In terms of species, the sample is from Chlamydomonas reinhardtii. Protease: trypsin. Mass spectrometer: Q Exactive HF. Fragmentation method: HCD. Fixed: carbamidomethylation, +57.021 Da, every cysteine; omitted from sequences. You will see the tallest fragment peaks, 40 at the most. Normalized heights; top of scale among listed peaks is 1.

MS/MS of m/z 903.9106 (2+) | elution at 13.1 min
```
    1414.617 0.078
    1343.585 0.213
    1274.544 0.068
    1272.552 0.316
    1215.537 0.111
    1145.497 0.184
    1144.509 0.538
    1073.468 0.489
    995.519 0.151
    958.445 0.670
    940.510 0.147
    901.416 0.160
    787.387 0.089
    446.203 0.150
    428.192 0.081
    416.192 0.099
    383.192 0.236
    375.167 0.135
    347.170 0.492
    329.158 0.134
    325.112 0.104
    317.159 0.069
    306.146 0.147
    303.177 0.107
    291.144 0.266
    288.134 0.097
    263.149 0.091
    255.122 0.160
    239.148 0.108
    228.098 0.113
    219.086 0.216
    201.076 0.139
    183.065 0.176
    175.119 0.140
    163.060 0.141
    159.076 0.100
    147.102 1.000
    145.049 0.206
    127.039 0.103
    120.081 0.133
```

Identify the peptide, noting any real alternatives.
SASFAAGAAN(deam)GGGGGGGGGAAQR 99%

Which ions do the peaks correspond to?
{"y1": 175.119, "y2": 303.177, "y10": 787.387, "y12": 901.416, "y13": 958.445, "y14": 1073.468, "y15": 1144.509, "y16": 1215.537, "y17": 1272.552, "y18": 1343.585, "y19": 1414.617, "b2": 159.076, "b3-H2O": 228.098, "b4-H2O": 375.167, "b5-H2O": 446.203, "internal ASF-H2O": 288.134, "internal ASF": 306.146, "internal FAAG": 347.170, "imm F": 120.081}